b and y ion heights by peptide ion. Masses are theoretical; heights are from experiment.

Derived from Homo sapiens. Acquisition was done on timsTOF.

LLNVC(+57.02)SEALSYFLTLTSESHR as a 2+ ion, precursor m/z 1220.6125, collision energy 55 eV
399.210;75 = y3
528.253;40 = y4
600.317;100 = b5
615.284;52 = y5
716.332;24 = y6
816.392;44 = b7
829.416;38 = y7
887.429;39 = b8
930.464;55 = y8
1000.513;25 = b9
1043.548;29 = y9
1087.545;60 = b10
1190.616;16 = y10
1353.680;24 = y11
1397.677;18 = b12
1440.712;45 = y12

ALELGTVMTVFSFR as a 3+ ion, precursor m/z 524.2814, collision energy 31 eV
314.171;51 = b3
409.219;87 = y3
655.356;100 = y5
756.404;84 = y6
1144.582;65 = y10

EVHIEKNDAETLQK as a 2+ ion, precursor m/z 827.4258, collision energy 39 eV
366.177;55 = b3
479.261;68 = b4
489.303;38 = y4
608.304;77 = b5
689.383;99 = y6
736.399;43 = b6
850.442;56 = b7
918.453;62 = y8
965.469;24 = b8
1046.548;100 = y9
1165.548;31 = b10
1175.590;25 = y10
1288.674;33 = y11
1379.680;28 = b12

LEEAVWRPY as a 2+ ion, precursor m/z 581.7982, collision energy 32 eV
243.134;18 = b2
279.134;8 = y2
372.177;16 = b3
435.235;15 = y3
443.214;24 = b4
542.282;10 = b5
621.314;29 = y4
720.383;100 = y5
728.361;8 = b6
791.420;42 = y6
884.462;17 = b7
920.462;28 = y7
1049.505;14 = y8

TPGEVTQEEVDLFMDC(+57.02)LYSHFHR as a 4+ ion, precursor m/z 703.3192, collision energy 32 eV
312.178;35 = y2
459.246;40 = y3
484.240;23 = b5
560.261;71 = y8^2
585.288;23 = b6
596.305;50 = y4
617.775;56 = y9^2
683.295;100 = y10^2
683.337;16 = y5
713.346;32 = b7
756.829;34 = y11^2
813.371;81 = y12^2
842.389;66 = b8
846.401;43 = y6
870.885;35 = y13^2
920.419;84 = y14^2
959.485;38 = y7
971.432;69 = b9
984.940;44 = y15^2
1070.500;32 = b10
1185.527;28 = b11
1298.611;35 = b12

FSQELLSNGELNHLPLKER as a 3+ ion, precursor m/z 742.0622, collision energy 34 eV
304.162;40 = y2
363.166;58 = b3
432.257;68 = y3
492.209;46 = b4
605.293;43 = b5
624.857;46 = y10^2
642.393;71 = y5
710.389;69 = y12^2
718.377;53 = b6
735.355;74 = b13^2
753.905;57 = y13^2
755.477;52 = y6
810.447;100 = y14^2
866.989;58 = y15^2
892.536;68 = y7
931.510;56 = y16^2
995.539;52 = y17^2
1039.055;43 = y18^2

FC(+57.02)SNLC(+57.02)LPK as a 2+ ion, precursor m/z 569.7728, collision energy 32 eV
244.166;47 = y2
308.106;14 = b2
357.250;17 = y3
395.138;11 = b3
509.181;15 = b4
517.280;21 = y4
622.265;14 = b5
630.364;16 = y5
744.407;24 = y6
782.296;7 = b6
831.439;100 = y7
895.380;12 = b7
991.470;25 = y8
992.433;12 = b8

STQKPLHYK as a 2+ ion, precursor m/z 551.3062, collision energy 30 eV
447.235;43 = y3
542.293;100 = b5
560.319;75 = y4
657.372;44 = y5
792.436;81 = b7
913.525;43 = y7

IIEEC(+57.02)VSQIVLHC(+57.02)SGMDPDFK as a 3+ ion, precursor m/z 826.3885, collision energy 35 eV
227.175;33 = b2
356.218;40 = b3
485.261;19 = b4
506.261;26 = y4
597.239;43 = y10^2
621.288;20 = y5
645.291;41 = b5
653.781;38 = y11^2
703.316;58 = y12^2
744.360;27 = b6
759.858;25 = y13^2
867.403;47 = y15^2
916.937;86 = y16^2
986.452;64 = b17^2
996.952;24 = y17^2
1056.412;34 = y9
1061.474;43 = y18^2
1072.534;28 = b9
1125.995;100 = y19^2
1182.537;28 = y20^2
1284.687;18 = b11
1306.555;17 = y11
1405.624;40 = y12

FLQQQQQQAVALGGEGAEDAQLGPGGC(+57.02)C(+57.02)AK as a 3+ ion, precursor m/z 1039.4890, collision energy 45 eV
109.579;11 = y2^2
378.181;58 = y3
389.218;43 = b3
517.277;74 = b4
595.233;53 = y5
645.336;40 = b5
681.792;14 = y13^2
745.822;67 = y15^2
749.307;48 = y7
773.394;25 = b6
806.328;100 = y8
867.365;30 = y18^2
901.453;24 = b7
919.412;34 = y9
923.907;33 = y19^2
959.425;51 = y20^2
1029.511;27 = b8
1047.471;19 = y10
1100.548;35 = b9
1118.508;15 = y11
1199.617;21 = b10
1270.654;24 = b11
1383.738;30 = b12